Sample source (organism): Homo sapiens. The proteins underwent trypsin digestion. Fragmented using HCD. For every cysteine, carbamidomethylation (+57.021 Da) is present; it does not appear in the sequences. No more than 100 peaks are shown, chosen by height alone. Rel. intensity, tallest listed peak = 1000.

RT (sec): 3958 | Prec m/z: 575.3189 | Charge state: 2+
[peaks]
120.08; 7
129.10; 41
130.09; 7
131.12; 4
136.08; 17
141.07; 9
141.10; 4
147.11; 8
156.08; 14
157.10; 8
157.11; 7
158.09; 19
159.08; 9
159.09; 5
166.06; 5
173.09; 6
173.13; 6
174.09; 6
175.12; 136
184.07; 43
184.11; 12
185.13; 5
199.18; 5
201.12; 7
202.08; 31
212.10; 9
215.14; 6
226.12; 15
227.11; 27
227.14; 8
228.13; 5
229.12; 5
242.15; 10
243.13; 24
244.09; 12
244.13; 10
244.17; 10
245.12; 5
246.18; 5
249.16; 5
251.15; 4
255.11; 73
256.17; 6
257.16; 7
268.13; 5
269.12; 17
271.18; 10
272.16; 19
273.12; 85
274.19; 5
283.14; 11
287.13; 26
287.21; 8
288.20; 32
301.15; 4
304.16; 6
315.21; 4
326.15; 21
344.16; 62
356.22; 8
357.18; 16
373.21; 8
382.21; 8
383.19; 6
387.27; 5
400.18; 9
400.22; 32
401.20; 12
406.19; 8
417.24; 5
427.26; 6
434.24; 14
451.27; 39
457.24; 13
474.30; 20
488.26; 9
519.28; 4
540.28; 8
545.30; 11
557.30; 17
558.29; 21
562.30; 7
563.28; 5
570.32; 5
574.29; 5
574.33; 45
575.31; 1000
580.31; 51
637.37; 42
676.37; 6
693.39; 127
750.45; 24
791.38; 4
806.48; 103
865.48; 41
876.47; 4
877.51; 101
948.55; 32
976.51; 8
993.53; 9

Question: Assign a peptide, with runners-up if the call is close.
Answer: [Carbamyl]-GTAAILEYLR [0.99]

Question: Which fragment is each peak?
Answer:
136.08,immonium Y
157.11,y1-H2O+
158.09,y1-NH3+
173.09,int(TA)
174.09,a2+
175.12,y1+
184.07,b2-H2O+
185.13,int(AI)
202.08,b2+
215.14,int(LE-CO)
226.12,int(TAA-H2O)
243.13,int(LE)
244.13,int(TAA)
245.12,a3+
255.11,b3-H2O+
256.17,int(AAI)
271.18,y2-NH3+
273.12,b3+
288.20,y2+
326.15,b4-H2O+
344.16,b4+
356.22,int(ILE)
406.19,int(LEY)
427.26,int(AILE)
434.24,y3-NH3+
451.27,y3+
457.24,b5+
519.28,int(ILEY)
562.30,y4-H2O+
563.28,y4-NH3+
570.32,b6+
575.31,precursor++
580.31,y4+
676.37,y5-NH3+
693.39,y5+
806.48,y6+
877.51,y7+
948.55,y8+

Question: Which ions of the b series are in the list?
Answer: b2, b3, b4, b5 and b6.

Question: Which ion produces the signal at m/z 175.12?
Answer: Ion: y1+. m/z: 175.12. Corresponds to the last residue (R), charge 1+.

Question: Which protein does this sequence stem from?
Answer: Leucine-rich repeat-containing protein 40 (LRRC40, Q9H9A6), residues 588 to 597.